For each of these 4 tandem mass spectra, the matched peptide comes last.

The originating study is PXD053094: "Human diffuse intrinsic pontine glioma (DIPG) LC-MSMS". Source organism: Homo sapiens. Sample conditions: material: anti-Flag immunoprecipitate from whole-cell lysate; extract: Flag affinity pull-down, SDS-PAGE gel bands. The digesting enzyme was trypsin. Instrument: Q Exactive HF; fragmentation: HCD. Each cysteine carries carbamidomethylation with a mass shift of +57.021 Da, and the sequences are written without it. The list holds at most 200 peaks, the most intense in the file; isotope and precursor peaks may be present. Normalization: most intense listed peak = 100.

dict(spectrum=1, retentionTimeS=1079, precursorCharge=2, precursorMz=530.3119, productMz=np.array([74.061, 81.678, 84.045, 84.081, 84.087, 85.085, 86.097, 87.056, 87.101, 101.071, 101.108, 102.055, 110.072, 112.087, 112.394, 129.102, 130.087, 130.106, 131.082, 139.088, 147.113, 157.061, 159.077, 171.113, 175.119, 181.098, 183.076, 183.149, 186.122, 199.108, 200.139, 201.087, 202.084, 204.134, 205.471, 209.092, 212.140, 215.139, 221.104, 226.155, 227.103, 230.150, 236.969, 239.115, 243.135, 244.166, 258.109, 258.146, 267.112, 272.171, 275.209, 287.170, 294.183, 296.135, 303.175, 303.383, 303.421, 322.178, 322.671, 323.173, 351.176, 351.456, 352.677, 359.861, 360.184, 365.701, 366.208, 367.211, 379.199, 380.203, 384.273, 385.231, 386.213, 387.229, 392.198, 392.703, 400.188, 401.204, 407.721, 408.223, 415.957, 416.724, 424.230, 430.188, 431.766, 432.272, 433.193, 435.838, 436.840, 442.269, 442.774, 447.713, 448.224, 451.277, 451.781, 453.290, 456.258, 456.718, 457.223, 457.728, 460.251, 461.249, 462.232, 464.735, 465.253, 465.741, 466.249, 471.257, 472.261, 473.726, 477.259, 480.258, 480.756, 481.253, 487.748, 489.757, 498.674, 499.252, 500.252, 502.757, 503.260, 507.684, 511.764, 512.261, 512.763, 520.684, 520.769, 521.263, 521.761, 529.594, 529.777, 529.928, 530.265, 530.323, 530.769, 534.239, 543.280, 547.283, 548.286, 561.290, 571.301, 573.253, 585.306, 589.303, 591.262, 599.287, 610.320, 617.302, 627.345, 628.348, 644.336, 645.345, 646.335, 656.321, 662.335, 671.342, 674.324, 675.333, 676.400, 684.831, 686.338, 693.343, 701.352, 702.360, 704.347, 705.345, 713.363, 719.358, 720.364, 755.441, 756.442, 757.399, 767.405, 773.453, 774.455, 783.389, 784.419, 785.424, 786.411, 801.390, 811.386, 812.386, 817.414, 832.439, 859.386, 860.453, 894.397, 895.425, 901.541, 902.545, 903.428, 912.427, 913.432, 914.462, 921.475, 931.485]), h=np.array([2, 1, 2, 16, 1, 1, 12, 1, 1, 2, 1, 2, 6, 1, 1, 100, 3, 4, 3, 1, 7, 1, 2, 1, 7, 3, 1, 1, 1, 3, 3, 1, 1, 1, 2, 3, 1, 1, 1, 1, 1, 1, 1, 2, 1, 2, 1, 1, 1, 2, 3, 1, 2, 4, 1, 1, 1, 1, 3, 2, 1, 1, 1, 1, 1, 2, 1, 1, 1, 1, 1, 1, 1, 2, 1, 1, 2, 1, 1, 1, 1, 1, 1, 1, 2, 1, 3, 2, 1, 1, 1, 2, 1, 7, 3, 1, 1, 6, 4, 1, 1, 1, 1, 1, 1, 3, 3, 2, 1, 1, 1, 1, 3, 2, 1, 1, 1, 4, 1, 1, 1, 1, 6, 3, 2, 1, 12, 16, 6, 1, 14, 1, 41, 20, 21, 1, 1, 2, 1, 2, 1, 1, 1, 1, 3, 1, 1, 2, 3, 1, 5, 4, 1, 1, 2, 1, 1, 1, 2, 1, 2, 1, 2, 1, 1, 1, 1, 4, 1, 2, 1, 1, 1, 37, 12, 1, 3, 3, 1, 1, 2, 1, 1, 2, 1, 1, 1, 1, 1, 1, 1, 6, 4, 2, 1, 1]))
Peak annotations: 74.061 is immonium T; 84.081 is immonium K-17; 85.085 is immonium K-17 M+1; 87.056 is immonium N; 101.108 is immonium K; 129.102 is y1-18; 130.087 is y1-17; 130.106 is y1-18 M+1; 131.082 is a2; 147.113 is y1; 159.077 is b2; 275.209 is y2; 287.170 is b3; 366.208 is b4-18; 387.229 is y7(2+); 442.269 is y8-18(2+); 451.277 is y8(2+); 451.781 is y8(2+) M+1; 471.257 is b5; 472.261 is b5 M+1; 676.400 is y6; 686.338 is b7; 755.441 is y7-18; 756.442 is y7-18 M+1; 767.405 is b8-18; 773.453 is y7; 774.455 is y7 M+1; 785.424 is b8; 901.541 is y8; 902.545 is y8 M+1
Putative IDs:
* SAKPSTNVKK, 99%
Elemental formula: C45H82N14O15; Precursor neutral mass: 1058.609 Da; Residues whose order the peaks leave open: S1-A2, T6-N7

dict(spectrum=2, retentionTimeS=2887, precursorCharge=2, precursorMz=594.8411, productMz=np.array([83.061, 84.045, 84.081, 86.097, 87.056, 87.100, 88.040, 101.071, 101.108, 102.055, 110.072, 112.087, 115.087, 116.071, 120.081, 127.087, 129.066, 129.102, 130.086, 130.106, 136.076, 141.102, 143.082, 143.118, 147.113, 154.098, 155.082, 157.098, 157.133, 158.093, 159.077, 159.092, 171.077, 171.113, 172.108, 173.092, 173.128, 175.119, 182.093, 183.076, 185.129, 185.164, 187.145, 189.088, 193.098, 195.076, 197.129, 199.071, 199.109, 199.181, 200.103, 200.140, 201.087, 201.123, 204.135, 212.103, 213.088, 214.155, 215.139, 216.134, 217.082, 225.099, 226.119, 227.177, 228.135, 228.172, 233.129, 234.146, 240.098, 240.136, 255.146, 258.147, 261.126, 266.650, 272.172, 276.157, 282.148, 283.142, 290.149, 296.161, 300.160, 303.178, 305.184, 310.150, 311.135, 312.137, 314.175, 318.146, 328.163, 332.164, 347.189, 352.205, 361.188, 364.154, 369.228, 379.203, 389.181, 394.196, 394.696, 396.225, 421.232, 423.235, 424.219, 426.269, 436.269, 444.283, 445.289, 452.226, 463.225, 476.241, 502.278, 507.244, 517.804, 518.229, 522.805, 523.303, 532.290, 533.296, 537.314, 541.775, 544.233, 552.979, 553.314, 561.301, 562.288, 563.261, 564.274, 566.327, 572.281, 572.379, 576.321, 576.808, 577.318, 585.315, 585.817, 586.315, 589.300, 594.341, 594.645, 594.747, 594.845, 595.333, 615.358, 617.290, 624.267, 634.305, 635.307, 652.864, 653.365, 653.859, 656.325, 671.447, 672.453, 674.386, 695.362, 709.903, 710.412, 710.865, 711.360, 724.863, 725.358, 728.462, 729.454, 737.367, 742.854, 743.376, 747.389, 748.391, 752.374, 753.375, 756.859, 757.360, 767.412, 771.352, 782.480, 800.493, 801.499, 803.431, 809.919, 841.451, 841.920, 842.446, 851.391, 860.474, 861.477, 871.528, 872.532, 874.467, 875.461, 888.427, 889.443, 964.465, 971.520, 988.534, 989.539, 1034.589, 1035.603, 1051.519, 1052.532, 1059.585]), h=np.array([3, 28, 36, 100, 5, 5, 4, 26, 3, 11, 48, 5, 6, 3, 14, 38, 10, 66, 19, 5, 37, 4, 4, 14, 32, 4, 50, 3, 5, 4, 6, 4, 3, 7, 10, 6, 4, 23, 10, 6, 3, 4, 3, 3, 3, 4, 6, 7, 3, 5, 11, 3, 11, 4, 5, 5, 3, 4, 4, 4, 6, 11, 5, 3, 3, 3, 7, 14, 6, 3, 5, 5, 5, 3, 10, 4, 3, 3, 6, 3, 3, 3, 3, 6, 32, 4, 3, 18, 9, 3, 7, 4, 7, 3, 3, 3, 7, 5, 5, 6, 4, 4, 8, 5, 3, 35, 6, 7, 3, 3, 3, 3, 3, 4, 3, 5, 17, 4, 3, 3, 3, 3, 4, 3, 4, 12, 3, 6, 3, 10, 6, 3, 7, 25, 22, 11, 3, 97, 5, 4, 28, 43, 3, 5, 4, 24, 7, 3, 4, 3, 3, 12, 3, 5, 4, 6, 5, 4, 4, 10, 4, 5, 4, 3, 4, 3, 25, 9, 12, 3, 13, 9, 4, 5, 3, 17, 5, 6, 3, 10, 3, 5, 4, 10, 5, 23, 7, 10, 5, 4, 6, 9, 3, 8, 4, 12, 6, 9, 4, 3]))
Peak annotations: 84.045 is immonium E-18; 84.081 is immonium K-17; 86.097 is immonium L/I; 87.100 is immonium L/I M+1; 101.108 is immonium K; 102.055 is immonium E; 127.087 is a2; 129.102 is y1-18; 130.086 is y1-17; 130.106 is y1-18 M+1; 136.076 is immonium Y; 147.113 is y1; 155.082 is b2; 216.134 is y2-18; 234.146 is y2; 290.149 is a3; 318.146 is b3; 332.164 is int. PYA; 361.188 is a4; 364.154 is int. YAE; 389.181 is b4; 426.269 is y4-18; 436.269 is y8(2+); 444.283 is y4; 445.289 is y4 M+1; 517.804 is y9(2+); 518.229 is b5; 566.327 is y10(2+); 572.379 is y5; 589.300 is a6; 617.290 is b6; 671.447 is y6; 672.453 is y6 M+1; 782.480 is y7-18; 800.493 is y7; 801.499 is y7 M+1; 871.528 is y8; 872.532 is y8 M+1; 1034.589 is y9
Putative IDs:
* GPYAEVKPLSK, 90%
Elemental formula: C55H89N13O16; Precursor neutral mass: 1187.668 Da; Residues whose order the peaks leave open: P8-L9

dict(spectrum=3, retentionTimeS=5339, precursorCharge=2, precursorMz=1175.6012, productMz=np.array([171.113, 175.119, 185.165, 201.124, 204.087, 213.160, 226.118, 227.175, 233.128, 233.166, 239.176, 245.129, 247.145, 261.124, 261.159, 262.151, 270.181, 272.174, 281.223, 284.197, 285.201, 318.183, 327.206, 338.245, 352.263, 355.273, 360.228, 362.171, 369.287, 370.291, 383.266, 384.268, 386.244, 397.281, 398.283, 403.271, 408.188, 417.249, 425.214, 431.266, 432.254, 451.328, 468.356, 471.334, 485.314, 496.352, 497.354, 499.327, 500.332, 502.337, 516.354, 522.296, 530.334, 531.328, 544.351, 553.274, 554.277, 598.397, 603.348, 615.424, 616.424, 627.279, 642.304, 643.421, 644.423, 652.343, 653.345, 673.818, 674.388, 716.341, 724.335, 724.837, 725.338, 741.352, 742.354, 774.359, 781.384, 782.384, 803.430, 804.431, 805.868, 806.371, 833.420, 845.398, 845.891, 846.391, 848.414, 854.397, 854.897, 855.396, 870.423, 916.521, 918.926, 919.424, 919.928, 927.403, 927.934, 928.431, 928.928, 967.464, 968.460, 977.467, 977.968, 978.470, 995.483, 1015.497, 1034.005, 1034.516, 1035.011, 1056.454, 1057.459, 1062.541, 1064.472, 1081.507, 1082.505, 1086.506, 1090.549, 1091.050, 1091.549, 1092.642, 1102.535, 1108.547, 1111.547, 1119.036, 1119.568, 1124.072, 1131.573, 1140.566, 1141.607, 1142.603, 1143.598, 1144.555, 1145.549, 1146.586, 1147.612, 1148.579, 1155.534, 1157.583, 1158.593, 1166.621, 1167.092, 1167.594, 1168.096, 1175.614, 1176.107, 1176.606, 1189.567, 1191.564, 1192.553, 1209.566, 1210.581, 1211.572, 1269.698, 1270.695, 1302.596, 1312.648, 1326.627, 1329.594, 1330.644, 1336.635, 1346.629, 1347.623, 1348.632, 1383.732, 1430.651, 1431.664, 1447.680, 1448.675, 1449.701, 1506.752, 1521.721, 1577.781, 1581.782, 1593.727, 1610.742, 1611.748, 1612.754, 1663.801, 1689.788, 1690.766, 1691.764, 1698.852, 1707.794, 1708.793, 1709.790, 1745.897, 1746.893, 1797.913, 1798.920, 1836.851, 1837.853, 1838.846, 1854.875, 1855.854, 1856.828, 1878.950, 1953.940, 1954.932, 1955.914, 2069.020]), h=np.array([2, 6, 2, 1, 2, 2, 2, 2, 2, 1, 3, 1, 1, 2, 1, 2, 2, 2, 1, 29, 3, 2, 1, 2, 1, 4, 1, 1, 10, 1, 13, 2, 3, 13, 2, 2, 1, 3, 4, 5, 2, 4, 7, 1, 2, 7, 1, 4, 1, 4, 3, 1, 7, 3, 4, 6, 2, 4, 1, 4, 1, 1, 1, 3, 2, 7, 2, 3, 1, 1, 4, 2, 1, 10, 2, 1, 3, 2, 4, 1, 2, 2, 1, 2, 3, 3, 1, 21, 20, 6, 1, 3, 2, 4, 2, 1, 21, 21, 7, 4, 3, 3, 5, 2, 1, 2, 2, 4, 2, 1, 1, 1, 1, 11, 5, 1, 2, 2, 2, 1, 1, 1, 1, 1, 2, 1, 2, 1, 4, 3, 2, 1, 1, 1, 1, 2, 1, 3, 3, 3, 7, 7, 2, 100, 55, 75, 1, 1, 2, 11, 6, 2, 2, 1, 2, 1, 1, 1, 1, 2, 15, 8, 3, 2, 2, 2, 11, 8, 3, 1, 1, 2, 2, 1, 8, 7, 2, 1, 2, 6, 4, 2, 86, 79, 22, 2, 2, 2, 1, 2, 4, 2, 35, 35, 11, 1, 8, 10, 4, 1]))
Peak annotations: 171.113 is b2; 175.119 is y1; 185.165 is int. LV-28; 213.160 is int. LV; 227.175 is int. LL; 233.128 is int. PY-28; 245.129 is y2-17; 247.145 is int. VF; 261.124 is int. PY; 262.151 is y2; 284.197 is b3; 285.201 is b3 M+1; 360.228 is int. LVF; 362.171 is int. PYT; 369.287 is a4; 370.291 is a4 M+1; 383.266 is int. GLLV; 384.268 is int. GLLV M+1; 397.281 is b4; 398.283 is b4 M+1; 408.188 is y3-17; 425.214 is y3; 468.356 is a5; 496.352 is b5; 497.354 is b5 M+1; 553.274 is y4; 554.277 is y4 M+1; 615.424 is a6; 616.424 is a6 M+1; 643.421 is b6; 644.423 is b6 M+1; 652.343 is y5; 653.345 is y5 M+1; 673.818 is y10(2+); 724.335 is y11(2+); 724.837 is y11(2+) M+1; 725.338 is y11(2+) M+2; 781.384 is y6; 782.384 is y6 M+1; 805.868 is y12(2+); 806.371 is y12(2+) M+1; 845.398 is y13-18(2+); 845.891 is y13-17(2+); 846.391 is y13-17(2+) M+1; 854.397 is y13(2+); 854.897 is y13(2+) M+1; 855.396 is y13(2+) M+2; 918.926 is y14-18(2+); 919.424 is y14-17(2+); 919.928 is y14-17(2+) M+1; 927.934 is y14(2+); 928.431 is y14(2+) M+1; 928.928 is y14(2+) M+2; 967.464 is y7; 968.460 is y7 M+1; 977.467 is y15(2+); 977.968 is y15(2+) M+1; 978.470 is y15(2+) M+2; 1034.005 is y16(2+); 1064.472 is y8-17; 1081.507 is y8; 1082.505 is y8 M+1; 1090.549 is y17(2+); 1091.050 is y17(2+) M+1; 1091.549 is y17(2+) M+2; 1167.092 is precursor-17(2+); 1167.594 is precursor-17(2+) M+1; 1168.096 is precursor-17(2+) M+2; 1191.564 is y9-18; 1192.553 is y9-17; 1209.566 is y9; 1269.698 is b11; 1270.695 is b11 M+1; 1329.594 is y10-17; 1346.629 is y10; 1347.623 is y10 M+1; 1348.632 is y10 M+2; 1383.732 is b12; 1430.651 is y11-17; 1431.664 is y11-17 M+1; 1447.680 is y11; 1448.675 is y11 M+1; 1593.727 is y12-17; 1610.742 is y12; 1611.748 is y12 M+1; 1612.754 is y12 M+2; 1689.788 is y13-18; 1690.766 is y13-17; 1691.764 is y13-17 M+1; 1698.852 is b14; 1707.794 is y13; 1708.793 is y13 M+1; 1709.790 is y13 M+2; 1797.913 is b15; 1798.920 is b15 M+1; 1836.851 is y14-18; 1837.853 is y14-17; 1838.846 is y14-17 M+1; 1854.875 is y14; 1953.940 is y15; 1954.932 is y15 M+1
Putative IDs:
* LGLLVFPYTHQNWEVQYSR, 99%
Elemental formula: C111H160N28O29; Precursor neutral mass: 2349.188 Da; Residues whose order the peaks leave open: L1-G2

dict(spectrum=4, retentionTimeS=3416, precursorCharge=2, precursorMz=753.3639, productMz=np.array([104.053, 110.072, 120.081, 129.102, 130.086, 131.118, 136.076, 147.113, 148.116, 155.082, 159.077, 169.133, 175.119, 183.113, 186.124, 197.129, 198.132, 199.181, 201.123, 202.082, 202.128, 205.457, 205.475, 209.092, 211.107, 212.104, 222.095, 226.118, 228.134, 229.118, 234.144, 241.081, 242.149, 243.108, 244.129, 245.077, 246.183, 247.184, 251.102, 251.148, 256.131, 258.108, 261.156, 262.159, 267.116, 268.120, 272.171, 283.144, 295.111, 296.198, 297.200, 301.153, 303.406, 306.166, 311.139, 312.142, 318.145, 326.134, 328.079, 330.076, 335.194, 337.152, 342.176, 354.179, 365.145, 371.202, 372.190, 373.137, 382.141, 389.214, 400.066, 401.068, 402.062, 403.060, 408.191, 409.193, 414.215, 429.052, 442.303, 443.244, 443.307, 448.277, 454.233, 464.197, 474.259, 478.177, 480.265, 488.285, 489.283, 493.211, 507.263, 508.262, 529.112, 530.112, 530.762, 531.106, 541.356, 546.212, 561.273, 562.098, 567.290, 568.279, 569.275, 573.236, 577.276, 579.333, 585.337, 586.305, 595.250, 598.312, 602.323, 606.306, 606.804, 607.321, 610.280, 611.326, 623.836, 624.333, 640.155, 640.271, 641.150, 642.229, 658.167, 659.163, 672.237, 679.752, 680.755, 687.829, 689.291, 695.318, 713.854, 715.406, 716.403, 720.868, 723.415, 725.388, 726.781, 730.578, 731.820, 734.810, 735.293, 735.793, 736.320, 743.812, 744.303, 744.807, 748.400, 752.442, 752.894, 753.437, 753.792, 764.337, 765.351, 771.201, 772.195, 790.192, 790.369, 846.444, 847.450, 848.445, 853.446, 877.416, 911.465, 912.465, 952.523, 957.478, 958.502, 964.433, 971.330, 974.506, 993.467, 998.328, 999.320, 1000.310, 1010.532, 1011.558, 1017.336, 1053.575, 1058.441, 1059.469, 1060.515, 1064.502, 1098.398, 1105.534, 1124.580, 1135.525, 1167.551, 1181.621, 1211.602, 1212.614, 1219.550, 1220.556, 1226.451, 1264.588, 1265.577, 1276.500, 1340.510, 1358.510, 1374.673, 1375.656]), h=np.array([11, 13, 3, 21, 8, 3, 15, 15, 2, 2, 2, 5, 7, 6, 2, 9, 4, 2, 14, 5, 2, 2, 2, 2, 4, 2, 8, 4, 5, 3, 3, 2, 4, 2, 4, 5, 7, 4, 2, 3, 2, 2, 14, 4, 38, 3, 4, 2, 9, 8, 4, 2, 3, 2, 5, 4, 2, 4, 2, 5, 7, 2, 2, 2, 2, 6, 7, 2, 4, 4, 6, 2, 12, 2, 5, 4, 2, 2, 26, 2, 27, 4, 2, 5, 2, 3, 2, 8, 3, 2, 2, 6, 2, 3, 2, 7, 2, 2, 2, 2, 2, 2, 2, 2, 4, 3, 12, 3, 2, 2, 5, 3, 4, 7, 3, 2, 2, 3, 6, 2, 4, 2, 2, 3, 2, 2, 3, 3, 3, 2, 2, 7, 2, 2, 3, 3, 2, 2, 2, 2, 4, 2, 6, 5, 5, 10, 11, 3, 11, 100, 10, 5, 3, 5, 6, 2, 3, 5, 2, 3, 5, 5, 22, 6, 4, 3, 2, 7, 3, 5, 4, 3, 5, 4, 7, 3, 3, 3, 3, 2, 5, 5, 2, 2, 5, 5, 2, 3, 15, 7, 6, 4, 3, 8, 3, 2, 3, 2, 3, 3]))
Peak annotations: 104.053 is immonium M; 110.072 is immonium H; 129.102 is y1-18; 130.086 is y1-17; 136.076 is immonium Y; 147.113 is y1; 148.116 is y1 M+1; 234.144 is y2; 267.116 is a2; 268.120 is a2 M+1; 295.111 is b2; 301.153 is int. SNV; 335.194 is y3; 365.145 is int. YSN; 382.141 is b3; 414.215 is int. YHI; 448.277 is y4; 464.197 is int. YYH; 478.177 is b4-18; 577.276 is int. YYHI; 585.337 is y5; 595.250 is b5; 606.306 is y10(2+); 606.804 is y10(2+) M+1; 748.400 is y6; 911.465 is y7; 912.465 is y7 M+1; 1010.532 is y8; 1058.441 is b8; 1124.580 is y9; 1211.602 is y10; 1212.614 is y10 M+1; 1374.673 is y11
Putative IDs:
* MYSNVYYHITSK, 99%
Elemental formula: C69H100N16O20S; Precursor neutral mass: 1504.713 Da; Residues whose order the peaks leave open: none